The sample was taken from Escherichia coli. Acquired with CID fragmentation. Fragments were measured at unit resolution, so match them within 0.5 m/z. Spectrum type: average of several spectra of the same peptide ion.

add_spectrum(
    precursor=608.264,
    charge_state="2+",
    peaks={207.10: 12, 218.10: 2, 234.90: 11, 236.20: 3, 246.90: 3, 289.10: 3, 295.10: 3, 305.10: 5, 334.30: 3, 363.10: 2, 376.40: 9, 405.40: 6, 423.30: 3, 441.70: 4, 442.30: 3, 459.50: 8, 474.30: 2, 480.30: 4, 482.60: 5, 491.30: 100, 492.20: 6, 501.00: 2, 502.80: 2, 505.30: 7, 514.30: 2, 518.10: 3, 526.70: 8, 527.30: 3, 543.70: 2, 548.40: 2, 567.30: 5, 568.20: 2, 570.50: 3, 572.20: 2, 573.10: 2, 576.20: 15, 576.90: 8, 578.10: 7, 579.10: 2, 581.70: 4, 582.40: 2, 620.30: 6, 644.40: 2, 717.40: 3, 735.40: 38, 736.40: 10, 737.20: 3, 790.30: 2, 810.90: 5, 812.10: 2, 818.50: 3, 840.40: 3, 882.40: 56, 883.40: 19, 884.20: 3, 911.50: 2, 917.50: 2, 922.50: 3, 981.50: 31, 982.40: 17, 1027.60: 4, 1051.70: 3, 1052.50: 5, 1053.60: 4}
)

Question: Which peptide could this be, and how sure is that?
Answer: {"YAVM(+15.99)DDEASAK": "very strong, 99%"}

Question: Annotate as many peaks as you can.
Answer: 207.10 = a2+; 305.10 = y3+; 334.30 = b3+; 376.40 = y4+; 441.70 = y8++; 491.30 = y9++; 505.30 = y5+; 526.70 = y10++; 620.30 = y6+; 717.40 = y7-H2O+; 735.40 = y7+; 736.40 = y7+ isotope; 840.40 = b7+; 882.40 = y8+; 883.40 = y8+ isotope; 911.50 = b8+; 981.50 = y9+; 982.40 = y9+ isotope; 1052.50 = y10+; 1053.60 = y10+ isotope

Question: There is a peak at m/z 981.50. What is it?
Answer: m/z 981.50, ion y9+, the last 9 residues (VMDDEASAK), charge 1+.

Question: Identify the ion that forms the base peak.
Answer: At m/z 491.30 the ion is y9++, which denotes the last 9 residues (VMDDEASAK), charge 2+.

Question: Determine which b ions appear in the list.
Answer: b3, b7 and b8.